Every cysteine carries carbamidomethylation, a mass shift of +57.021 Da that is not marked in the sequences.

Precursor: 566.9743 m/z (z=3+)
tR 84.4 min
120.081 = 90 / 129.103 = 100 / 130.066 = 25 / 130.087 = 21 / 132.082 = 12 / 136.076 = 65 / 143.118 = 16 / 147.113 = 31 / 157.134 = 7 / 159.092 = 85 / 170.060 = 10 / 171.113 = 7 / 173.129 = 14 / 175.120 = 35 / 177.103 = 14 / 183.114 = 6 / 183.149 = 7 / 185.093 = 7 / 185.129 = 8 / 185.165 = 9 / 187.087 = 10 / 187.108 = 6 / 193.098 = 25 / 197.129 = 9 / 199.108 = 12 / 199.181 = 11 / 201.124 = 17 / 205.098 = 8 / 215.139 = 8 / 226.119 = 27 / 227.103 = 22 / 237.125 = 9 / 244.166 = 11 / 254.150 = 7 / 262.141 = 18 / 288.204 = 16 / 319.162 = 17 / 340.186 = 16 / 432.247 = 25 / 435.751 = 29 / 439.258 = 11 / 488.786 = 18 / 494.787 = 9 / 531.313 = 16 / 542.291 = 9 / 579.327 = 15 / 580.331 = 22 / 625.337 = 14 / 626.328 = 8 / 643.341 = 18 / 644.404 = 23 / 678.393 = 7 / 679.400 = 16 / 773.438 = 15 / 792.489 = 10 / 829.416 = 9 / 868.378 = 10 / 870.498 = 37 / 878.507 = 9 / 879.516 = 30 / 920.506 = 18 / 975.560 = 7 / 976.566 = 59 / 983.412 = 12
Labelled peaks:
ion	m/z
y1	147.113
y2	262.141
y3	319.162
y4	432.247
y5	531.313
y6	644.404
y7	773.438
y8	870.498
y8(2+)	435.751
b5	542.291
b6	643.341
b7	829.416
y1-H2O	129.103
y1-NH3	130.087
b2-NH3	226.119
b6-H2O	625.337
internal-PEL	340.186
internal-PELV	439.258
Imm-W	159.092
Possible sequences:
1. KNEGLTWPELVIGDK (99%)
Modifications: none
Chemical formula: C77H123N19O24
Theoretical neutral mass: 1697.8988 Da
Mass error: +1.3 ppm
Intensity explained: 41%
Bond coverage: 10 of 14
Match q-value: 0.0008
Protein match: NudC domain-containing protein 1 (NUDCD1, Q96RS6)
Position in protein: 351-365
Organism: Homo sapiens

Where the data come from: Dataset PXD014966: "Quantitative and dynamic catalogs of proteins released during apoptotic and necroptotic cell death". The material is from Homo sapiens. The study maps proteins released by human myeloid cells undergoing TNF-induced apoptosis or necroptosis using label-free proteomics in time-course experiments. These runs are total proteomes of cells treated with vehicle, a caspase inhibitor, or TNF plus a SMAC mimetic for 1 to 7 hours. The sample: time: 3 h; method: label-free. Digestion of the proteins employed trypsin. Fragmentation method: HCD.